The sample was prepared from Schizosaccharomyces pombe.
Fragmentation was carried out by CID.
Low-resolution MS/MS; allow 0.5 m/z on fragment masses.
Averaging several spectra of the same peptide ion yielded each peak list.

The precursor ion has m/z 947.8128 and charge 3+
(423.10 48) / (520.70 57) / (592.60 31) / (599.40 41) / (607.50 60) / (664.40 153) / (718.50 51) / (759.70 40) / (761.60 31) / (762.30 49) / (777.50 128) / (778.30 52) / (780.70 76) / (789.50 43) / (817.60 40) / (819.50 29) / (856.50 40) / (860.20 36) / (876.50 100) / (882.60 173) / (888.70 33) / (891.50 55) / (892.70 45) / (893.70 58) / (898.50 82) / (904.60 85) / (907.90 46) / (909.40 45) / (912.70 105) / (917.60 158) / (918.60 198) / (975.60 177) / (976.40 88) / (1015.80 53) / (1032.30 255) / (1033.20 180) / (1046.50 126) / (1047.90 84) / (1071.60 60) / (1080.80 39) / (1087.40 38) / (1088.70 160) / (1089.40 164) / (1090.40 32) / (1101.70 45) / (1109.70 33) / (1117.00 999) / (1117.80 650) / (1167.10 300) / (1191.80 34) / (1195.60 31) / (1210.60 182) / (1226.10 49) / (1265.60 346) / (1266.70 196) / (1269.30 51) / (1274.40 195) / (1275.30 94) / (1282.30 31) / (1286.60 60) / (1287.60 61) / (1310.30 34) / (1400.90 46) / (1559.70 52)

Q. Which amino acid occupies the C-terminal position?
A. The residue is lysine (K).

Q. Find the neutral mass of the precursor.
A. Take the m/z, subtract 1.00728, multiply what remains by 3, and you get 2840.417 Da.

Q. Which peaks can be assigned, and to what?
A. 607.50 y(6)+ | 664.40 y(7)+ +G | 777.50 y(8)+ +L | 876.50 y(9)+ +V | 1046.50 y(11)+ +VA | 882.60 y(17)++ | 975.60 y(19)++ +DA | 1032.30 y(20)++ +L | 1088.70 y(21)++ +L | 1117.00 y(22)++ +G | 1167.10 y(23)++ +V | 1210.60 y(24)++ +S | 1274.40 y(25)++ +Q | 423.10 b(3)+ +FM(ox)Q | 898.50 b(16)++ | 1269.30 b(24)++ | 762.30 b(7)-NH3+

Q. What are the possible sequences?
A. FM(ox)QSVGLLDAGFNYHVVAVLGSQSTGK
Confidence: almost certain

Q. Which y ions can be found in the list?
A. y6, y7, y8, y9, y11, y17, y19, y20, y21, y22, y23, y24 and y25.